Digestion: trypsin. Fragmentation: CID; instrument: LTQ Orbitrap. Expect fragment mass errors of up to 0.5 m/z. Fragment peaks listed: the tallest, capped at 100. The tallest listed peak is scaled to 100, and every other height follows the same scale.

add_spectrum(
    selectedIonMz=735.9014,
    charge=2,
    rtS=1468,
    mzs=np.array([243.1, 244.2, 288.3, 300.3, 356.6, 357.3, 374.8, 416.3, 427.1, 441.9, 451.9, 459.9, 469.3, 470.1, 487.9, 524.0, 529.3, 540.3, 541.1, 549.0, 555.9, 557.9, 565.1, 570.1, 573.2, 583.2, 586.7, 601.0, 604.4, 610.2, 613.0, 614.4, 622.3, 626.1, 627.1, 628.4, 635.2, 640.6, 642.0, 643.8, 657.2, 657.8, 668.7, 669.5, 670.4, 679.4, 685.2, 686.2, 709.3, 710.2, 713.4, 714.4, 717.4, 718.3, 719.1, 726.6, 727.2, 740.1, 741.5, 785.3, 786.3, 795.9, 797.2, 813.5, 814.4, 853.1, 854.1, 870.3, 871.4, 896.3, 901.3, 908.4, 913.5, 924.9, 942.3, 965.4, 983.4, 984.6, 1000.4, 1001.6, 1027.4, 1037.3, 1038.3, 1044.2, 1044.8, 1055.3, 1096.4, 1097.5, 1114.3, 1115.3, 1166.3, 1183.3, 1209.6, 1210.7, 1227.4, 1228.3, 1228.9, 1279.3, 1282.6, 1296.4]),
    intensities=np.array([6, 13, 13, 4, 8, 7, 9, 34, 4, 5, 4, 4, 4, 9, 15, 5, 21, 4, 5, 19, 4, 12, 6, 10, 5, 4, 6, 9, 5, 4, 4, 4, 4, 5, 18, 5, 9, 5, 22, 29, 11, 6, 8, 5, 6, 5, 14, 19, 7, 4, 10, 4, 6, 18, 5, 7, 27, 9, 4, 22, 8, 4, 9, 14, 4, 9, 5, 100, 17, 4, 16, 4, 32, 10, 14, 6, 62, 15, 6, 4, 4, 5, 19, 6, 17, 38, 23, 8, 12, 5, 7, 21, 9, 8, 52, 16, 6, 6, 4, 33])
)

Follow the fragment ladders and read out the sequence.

Taking the precursor at m/z 735.9014 with its charge of 2+, we get a neutral mass of 1469.788 Da.

The y series is read from the C-terminus and starts from water plus a proton (19.018):
y2 288.3: +269.3 = a gap, perhaps L/I + R
y3 416.3: +128.0 = K/Q
y4 529.3: +113.0 = L/I
y5 657.2: +127.9 = K/Q
y6 785.3: +128.1 = K/Q
y7 913.5: +128.2 = K/Q
From the last y ion to the whole peptide (MH+): 557.3 = an unresolved gap

b series, reading in from the N-terminus, initial value a proton (1.007):
b? 427.1: +426.1 = an unresolved gap
b? 686.2: +259.1 = a gap, perhaps C(+57.02) + V, or K/Q + M
b? 942.3: +256.1 = possibly K/Q + K/Q
b? 1055.3: +113.0 = L/I
b? 1296.4: +241.1 = a gap, perhaps K/Q + L/I
From the last b ion to the whole peptide (MH+, less water): 156.4 = R

Between the cleavages of b 427.1 and y 913.5, by the precursor mass: 131.2 = M
Between the cleavages of b 1296.4 and y 288.3, by the precursor mass: 112.9 = L/I

Together the steps give <gap 426.1>M(K/Q)(K/Q)(K/Q)L(K/Q)LR, with each open stretch written as its mass. Read L as L or I.

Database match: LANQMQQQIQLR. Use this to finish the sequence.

Gap 426.1 -> LANQ (426.223)
Its calculated mass is 1469.777 Da, and the precursor gives 1469.788.

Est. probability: 0.99
Fragment matches: 288.3: y(2), 416.3: y(3), 529.3: y(4), 657.2: y(5), 785.3: y(6), 913.5: y(7), 643.8: y(10)^2, 427.1: b(4), 686.2: b(6), 942.3: b(8), 1055.3: b(9), 1296.4: b(11), 896.3: y(7)-17, 540.3: b(5)-18, 541.1: b(5)-17, 797.2: b(7)-17, 1037.3: b(9)-18, 1038.3: b(9)-17